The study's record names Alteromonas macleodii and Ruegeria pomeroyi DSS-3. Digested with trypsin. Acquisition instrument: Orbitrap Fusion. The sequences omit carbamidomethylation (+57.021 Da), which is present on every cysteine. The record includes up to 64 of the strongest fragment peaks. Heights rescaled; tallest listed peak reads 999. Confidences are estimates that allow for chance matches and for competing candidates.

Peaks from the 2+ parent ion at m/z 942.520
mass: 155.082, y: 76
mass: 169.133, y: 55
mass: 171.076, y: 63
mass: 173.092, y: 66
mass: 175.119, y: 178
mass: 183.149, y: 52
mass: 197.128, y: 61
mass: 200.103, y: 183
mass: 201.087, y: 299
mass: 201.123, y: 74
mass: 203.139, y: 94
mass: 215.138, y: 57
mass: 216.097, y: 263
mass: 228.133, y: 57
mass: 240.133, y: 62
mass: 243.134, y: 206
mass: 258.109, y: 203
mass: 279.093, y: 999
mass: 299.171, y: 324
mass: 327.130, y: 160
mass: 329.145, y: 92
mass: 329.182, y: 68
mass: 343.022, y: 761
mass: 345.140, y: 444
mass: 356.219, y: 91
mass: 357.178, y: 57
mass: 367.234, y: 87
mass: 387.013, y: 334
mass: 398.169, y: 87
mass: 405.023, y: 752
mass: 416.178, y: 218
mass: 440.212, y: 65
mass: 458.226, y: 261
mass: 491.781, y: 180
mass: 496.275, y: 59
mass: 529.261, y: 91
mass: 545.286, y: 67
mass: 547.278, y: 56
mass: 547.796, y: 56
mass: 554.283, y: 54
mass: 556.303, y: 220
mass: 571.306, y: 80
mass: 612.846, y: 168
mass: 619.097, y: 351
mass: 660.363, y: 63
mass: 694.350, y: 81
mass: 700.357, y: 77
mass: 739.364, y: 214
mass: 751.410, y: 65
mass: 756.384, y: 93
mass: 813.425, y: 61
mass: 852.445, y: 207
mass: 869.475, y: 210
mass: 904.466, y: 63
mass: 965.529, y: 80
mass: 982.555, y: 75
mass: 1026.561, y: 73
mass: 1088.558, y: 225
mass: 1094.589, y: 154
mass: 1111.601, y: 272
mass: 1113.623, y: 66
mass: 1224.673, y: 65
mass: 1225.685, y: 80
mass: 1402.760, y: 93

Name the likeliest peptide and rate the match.
QAVITNELIEIISGAEAL
Confidence: firm

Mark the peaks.
- y2, 203.14
- y6, 547.28
- y7, 660.36
- b2, 200.10
- b3, 299.17
- b7, 756.38
- b8, 869.48
- b9, 982.56
- b10, 1111.60
- b11, 1224.67
- y6-H2O, 529.26
- b5-NH3, 496.28
- b7-NH3, 739.36
- b8-NH3, 852.45
- b9-NH3, 965.53
- b10-NH3, 1094.59
- internal SGA, 216.10
- internal GAE, 258.11
- internal TNE-H2O, 327.13
- internal GAEA, 329.15
- internal ITN, 329.18
- internal TNE, 345.14
- internal ELI, 356.22
- internal NEL, 357.18
- internal ITNE, 458.23
- b11 M+1, 1225.69

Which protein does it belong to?
ATP synthase gamma chain (atpG, Q5LNP0, Ruegeria pomeroyi), residues 274 to 291.

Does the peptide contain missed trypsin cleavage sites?
It has none.

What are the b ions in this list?
b2, b3, b7, b8, b9, b10 and b11.

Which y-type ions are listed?
y2, y6 and y7.